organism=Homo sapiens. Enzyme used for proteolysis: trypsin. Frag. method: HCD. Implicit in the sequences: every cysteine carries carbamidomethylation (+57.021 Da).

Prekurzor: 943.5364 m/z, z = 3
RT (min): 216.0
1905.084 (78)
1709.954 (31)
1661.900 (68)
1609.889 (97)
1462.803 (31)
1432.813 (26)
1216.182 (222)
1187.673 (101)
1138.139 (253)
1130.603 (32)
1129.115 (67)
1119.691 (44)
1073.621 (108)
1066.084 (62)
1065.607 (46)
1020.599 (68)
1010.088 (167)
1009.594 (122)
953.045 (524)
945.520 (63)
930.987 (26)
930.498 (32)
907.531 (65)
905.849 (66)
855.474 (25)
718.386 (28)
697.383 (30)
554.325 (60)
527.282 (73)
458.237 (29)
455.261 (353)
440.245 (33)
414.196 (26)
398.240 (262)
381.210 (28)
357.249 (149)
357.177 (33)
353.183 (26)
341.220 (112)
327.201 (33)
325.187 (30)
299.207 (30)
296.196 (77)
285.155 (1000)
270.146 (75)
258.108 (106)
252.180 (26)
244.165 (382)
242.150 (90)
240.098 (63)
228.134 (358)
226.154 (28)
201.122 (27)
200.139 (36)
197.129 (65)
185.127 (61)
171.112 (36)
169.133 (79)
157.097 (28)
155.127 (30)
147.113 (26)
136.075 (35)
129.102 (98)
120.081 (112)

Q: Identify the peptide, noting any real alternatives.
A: [Carbamyl]-ALGLGVEQLPVVFEDVVLHQATILPK [99%]

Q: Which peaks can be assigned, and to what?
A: b3 at 285.155; y17(2+) at 953.045; y2 at 244.165; b2 at 228.134; b5 at 455.261; b4 at 398.240; y20(2+) at 1138.139; y22(2+) at 1216.182; y18(2+) isotope at 1010.088; y3 at 357.249; y18(2+) at 1009.594; internal-LGLG at 341.220; F immonium at 120.081; y19(2+) at 1073.621; internal-EQ at 258.108; y21(2+) at 1187.673; y1-18 at 129.102; y14 at 1609.889; internal-QL at 242.150; internal-PV-28 at 169.133; y17 at 1905.084; internal-PVV at 296.196; y8 at 907.531; internal-PV at 197.129; internal-EQ-18 at 240.098; b6 at 554.325; y10 at 1119.691; internal-LG at 171.112; a2 at 200.139; internal-GLGV at 327.201; internal-VEQ at 357.177; y2-18 at 226.154; internal-GV at 157.097; internal-GVEQ at 414.196; y1 at 147.113

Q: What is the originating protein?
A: Fatty acid synthase (FASN, P49327), residues 902 to 927.

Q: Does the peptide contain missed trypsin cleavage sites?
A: Zero.

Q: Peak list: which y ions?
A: y1, y2, y3, y8, y10, y14, y17, y18, y19, y20, y21 and y22.

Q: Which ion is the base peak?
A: The ion b3 gives the peak at m/z 285.155; it corresponds to the first 3 residues (ALG), charge 1+.